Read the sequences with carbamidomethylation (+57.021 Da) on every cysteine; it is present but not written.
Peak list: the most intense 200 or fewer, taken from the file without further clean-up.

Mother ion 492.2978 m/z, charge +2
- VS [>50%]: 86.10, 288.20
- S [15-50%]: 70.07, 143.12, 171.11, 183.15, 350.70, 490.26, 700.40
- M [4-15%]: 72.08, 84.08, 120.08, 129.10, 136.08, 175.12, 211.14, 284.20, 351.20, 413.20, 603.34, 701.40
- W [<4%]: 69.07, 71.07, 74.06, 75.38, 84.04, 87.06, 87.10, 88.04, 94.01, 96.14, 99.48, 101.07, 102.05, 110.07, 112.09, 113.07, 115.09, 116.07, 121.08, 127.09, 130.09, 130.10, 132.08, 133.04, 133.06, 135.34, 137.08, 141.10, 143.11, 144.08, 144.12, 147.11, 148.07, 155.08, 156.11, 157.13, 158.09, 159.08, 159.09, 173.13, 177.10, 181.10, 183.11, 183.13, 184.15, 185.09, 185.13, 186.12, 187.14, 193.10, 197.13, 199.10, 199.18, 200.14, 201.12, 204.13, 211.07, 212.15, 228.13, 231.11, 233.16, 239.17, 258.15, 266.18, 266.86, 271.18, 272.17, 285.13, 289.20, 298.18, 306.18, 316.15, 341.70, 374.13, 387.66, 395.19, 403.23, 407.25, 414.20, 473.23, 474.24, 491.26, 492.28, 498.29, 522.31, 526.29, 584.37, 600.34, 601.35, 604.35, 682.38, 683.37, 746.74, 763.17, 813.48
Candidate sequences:
1) GLLPISDIR: very strong, 99%
Formula: C44H78N12O13; Precursor error: -0.1 ppm; Bond coverage: 7 of 8; Organism: Phaeodactylum tricornutum; Measured neutral mass: 982.581 Da; Residues the ladder does not order: G1-L2
Annotated peaks: 70.07 -> imm(P), 71.07 -> imm(P) iso1, 86.10 -> imm(L/I), 87.10 -> imm(L/I) iso1, 88.04 -> imm(D), 112.09 -> imm(R-NH3), 143.12 -> a2, 144.12 -> a2 iso1, 158.09 -> y1-NH3, 171.11 -> b2, 173.13 -> IS-CO internal, 175.12 -> y1, 183.11 -> IS-H2O internal, 183.15 -> LP-CO internal, 184.15 -> LP-CO internal iso1, 201.12 -> IS internal, 211.14 -> LP internal, 212.15 -> LP internal iso1, 266.18 -> b3-H2O, 271.18 -> y2-NH3, 284.20 -> b3, 288.20 -> y2, 289.20 -> y2 iso1, 316.15 -> ISD internal, 341.70 -> y6-H2O++, 350.70 -> y6++, 351.20 -> y6++ iso1, 403.23 -> y3, 407.25 -> y7++, 413.20 -> PISD internal, 414.20 -> PISD internal iso1, 473.23 -> y4-NH3, 474.24 -> y4-NH3 iso1, 490.26 -> y4, 491.26 -> y4 iso1, 603.34 -> y5, 604.35 -> y5 iso1, 682.38 -> y6-H2O, 683.37 -> y6-NH3, 700.40 -> y6, 701.40 -> y6 iso1, 813.48 -> y7

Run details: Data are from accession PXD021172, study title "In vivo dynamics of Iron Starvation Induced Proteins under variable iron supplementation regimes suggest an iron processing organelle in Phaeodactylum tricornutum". The material is from Phaeodactylum tricornutum. Sample details: material: cells. Digestion enzyme: trypsin. Note that the instrument was Q Exactive Plus.